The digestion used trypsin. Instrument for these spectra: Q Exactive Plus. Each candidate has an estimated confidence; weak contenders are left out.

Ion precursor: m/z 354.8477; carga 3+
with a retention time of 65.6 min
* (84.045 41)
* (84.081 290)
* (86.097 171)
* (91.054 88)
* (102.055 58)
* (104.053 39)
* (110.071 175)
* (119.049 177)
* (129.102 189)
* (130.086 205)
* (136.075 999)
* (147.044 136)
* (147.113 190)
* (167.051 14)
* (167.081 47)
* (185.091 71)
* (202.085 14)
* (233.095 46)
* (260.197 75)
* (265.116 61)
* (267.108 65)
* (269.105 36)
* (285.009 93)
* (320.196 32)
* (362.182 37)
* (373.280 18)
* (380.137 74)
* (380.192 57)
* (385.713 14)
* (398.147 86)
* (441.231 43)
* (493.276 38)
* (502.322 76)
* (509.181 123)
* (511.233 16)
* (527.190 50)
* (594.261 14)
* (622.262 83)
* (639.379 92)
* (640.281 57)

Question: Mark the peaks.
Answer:
Imm-Y	136.075
Imm-K-NH3	84.081
y1-NH3	130.086
y1	147.113
y1-H2O	129.102
Imm-H	110.071
Imm-L/I	86.097
y5	639.379
int(EMH)	398.147
y4	502.322
y2	260.197
int(EMH-H2O)	380.137
int(HE)	267.108
a2	265.116
Imm-E	102.055
int(HEL)	380.192
int(EMHE)	527.190
y7-H2O++	441.231
Imm-E-H2O	84.045
Imm-M	104.053
int(HELL)	493.276
int(HEL-H2O)	362.182
int(MH)	269.105
y5++	320.196
y3	373.280
int(MHEL)	511.233
y6++	385.713

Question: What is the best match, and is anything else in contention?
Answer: YEMHELLK
Conf.: 0.99